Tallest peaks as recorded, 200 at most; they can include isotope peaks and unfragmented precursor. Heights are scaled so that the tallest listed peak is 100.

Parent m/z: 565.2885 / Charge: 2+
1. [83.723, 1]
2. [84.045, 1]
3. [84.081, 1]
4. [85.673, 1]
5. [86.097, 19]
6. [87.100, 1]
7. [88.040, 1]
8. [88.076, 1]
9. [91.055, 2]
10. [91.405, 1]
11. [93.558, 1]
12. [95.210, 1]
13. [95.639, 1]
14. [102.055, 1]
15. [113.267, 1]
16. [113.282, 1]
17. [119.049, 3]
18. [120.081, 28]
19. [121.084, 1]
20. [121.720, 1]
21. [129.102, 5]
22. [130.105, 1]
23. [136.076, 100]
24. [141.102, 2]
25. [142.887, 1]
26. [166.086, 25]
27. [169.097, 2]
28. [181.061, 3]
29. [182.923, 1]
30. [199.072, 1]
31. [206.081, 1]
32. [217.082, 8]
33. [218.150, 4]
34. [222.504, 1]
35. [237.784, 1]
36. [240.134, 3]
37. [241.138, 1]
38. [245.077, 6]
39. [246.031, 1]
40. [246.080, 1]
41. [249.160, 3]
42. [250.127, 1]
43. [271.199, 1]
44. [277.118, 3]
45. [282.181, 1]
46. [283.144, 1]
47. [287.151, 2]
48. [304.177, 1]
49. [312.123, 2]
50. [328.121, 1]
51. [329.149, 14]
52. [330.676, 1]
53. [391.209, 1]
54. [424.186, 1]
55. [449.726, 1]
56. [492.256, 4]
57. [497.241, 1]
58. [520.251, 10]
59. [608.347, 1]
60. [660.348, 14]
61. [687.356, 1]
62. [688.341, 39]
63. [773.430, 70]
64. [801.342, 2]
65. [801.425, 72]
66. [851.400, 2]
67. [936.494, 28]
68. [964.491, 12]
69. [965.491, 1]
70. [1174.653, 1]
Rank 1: FRSEPALYF
How sure: secure, 99%
Also possible: none close
Modifications: none | Elemental formula: C55H76N12O14 | Share of listed intensity explained: 89% | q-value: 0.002 | Source protein: Taperin (TPRN, Q4KMQ1) | Protein's organism: Homo sapiens | Measured neutral mass: 1128.562 Da | Order not fixed by the main ion series: F1-R2, P5-A6
Peak identities:
m/z 166.09: y1
m/z 329.15: y2
m/z 304.18: b2
m/z 391.21: b3
m/z 520.25: b4
m/z 688.34: b6
m/z 801.43: b7
m/z 964.49: b8
m/z 287.15: b2-NH3
m/z 492.26: a4
m/z 660.35: a6
m/z 773.43: a7
m/z 936.49: a8
m/z 141.10: int. PA-CO
m/z 169.10: int. PA
m/z 199.07: int. SE-H2O
m/z 217.08: int. SE
m/z 282.18: int. PAL
m/z 84.05: Imm-E-H2O
m/z 86.10: Imm-L/I
m/z 102.06: Imm-E
m/z 120.08: Imm-F
m/z 136.08: Imm-Y
m/z 87.10: Imm-L/I M+1
m/z 121.08: Imm-F M+1
m/z 965.49: b8 M+1

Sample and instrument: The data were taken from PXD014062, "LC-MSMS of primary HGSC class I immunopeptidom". Source species: Homo sapiens. Enzyme: none (no digestion step). The instrument used was Q Exactive HF.